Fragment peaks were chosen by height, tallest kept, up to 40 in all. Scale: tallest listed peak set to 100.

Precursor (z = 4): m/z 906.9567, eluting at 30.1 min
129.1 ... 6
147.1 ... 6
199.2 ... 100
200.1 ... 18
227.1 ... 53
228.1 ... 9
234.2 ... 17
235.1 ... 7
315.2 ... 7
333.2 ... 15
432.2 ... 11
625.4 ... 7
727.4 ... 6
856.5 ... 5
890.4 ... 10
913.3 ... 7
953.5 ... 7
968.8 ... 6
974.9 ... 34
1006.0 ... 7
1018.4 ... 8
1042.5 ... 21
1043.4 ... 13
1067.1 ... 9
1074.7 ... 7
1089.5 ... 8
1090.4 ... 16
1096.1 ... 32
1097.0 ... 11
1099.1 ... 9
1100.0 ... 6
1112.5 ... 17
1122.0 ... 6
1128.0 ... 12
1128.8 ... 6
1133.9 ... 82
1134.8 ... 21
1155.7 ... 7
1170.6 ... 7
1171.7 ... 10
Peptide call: LIISNYPHLSM(ox)VDDWLEEHNLAQGNSTVVVSK
Match confidence: secure
Formula: C160H250N42O52S; Intensity explained: 68%; Bond coverage: 15 of 31; Source protein: Integrator complex subunit 2 (IntS2, Q9VX31); Position in protein: 675-706; Taxon: Drosophila melanogaster; Neutral mass: 3623.798 Da
Fragment annotation:
- 199.2: a2
- 1133.9: y30^3
- 227.1: b2
- 974.9: y26^3
- 1096.1: y29^3
- 1112.5: y20-17^2 or y20-18^2
- 234.2: y2
- 333.2: y3
- 432.2: y4
- 890.4: y9
- 1067.1: y28^3
- 1089.5: y11
- 1018.4: y10
- 1170.6: y21^2
- 1006.0: y18^2
- 315.2: y3-18
- 727.4: y14^2
- 147.1: y1
- 129.1: y1-18
- 856.5: y16^2

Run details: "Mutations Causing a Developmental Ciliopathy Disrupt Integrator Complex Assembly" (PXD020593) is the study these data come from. Organisms in this study: Drosophila melanogaster and Homo sapiens. Digestion protease: trypsin. The experiment used Orbitrap Fusion as its mass spectrometer. Expect fragment mass errors of up to 0.5 m/z.